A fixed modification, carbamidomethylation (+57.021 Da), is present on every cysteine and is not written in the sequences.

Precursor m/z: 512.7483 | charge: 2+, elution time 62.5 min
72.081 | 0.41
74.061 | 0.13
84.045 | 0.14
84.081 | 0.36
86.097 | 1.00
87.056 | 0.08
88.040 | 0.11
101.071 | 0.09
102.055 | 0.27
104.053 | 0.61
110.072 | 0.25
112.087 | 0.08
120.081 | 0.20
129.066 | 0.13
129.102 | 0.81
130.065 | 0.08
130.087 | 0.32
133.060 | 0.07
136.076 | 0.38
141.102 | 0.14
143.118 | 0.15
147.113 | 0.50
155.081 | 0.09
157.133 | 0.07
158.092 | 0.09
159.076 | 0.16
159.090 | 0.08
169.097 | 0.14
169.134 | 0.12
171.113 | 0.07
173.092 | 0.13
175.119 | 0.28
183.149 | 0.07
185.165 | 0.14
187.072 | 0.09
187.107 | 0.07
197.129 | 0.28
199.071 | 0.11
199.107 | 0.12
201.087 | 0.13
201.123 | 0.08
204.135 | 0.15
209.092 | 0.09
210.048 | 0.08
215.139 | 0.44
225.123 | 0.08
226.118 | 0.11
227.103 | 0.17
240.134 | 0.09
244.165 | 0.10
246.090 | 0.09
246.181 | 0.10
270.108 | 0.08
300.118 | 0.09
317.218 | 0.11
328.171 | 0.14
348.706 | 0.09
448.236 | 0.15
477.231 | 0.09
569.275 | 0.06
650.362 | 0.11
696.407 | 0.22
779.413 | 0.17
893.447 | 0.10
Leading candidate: MNENFITR
ID confidence: 95%
Modified residues: none
Formula: C43H69N13O14S
Calculated monoisotopic mass: 1023.4808 Da
Share of listed intensity explained: 28%
Cleavages seen: 4 of 7
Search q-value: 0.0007
Organism: Caenorhabditis elegans
Measured neutral mass: 1023.482 Da
Residues whose order the peaks leave open: N4-T7
Assigned peaks:
m/z 175.119: y1
m/z 650.362: y5
m/z 893.447: y7
m/z 246.090: b2
m/z 158.092: y1-NH3
m/z 74.061: immonium T
m/z 84.045: immonium E-H2O
m/z 86.097: immonium L/I
m/z 87.056: immonium N
m/z 102.055: immonium E
m/z 104.053: immonium M
m/z 112.087: immonium R-NH3
m/z 120.081: immonium F

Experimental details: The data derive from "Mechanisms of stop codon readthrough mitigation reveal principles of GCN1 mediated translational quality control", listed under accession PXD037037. Organisms in this study: Caenorhabditis elegans and Homo sapiens. Enzyme: trypsin. For these measurements the instrument was Q Exactive HF and fragmentation was done by HCD.